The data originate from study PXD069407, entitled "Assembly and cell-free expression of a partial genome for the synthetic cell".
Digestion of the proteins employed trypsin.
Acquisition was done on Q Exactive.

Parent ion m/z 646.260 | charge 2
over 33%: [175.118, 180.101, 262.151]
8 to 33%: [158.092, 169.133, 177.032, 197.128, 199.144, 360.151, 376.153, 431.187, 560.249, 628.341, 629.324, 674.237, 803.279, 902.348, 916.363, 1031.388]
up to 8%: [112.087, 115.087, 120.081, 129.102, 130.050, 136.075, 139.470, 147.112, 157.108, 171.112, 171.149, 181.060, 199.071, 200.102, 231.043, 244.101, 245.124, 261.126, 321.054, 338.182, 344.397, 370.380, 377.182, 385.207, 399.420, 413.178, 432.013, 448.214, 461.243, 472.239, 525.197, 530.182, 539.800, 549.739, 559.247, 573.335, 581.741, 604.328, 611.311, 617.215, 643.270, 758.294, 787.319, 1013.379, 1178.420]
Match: LM(ox)DLGC(gsh)YR
How sure: probable
Modifications: oxidation on M2 and glutathionylation on C6; Formula: C51H82N14O19S3; Calculated mass: 1290.5043 Da; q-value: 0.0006; Residues whose order the peaks leave open: G5-C6
Labelled peaks: {"y1": 175.118, "y2": 338.182, "y4": 803.279, "y5": 916.363, "y6": 1031.388, "y7": 1178.420, "b2": 261.126, "b3": 376.153, "y1-H2O": 157.108, "y1-NH3": 158.092, "y6-H2O": 1013.379, "b2-CH4SO": 197.128, "Imm-R-NH3": 112.087, "Imm-Y": 136.075}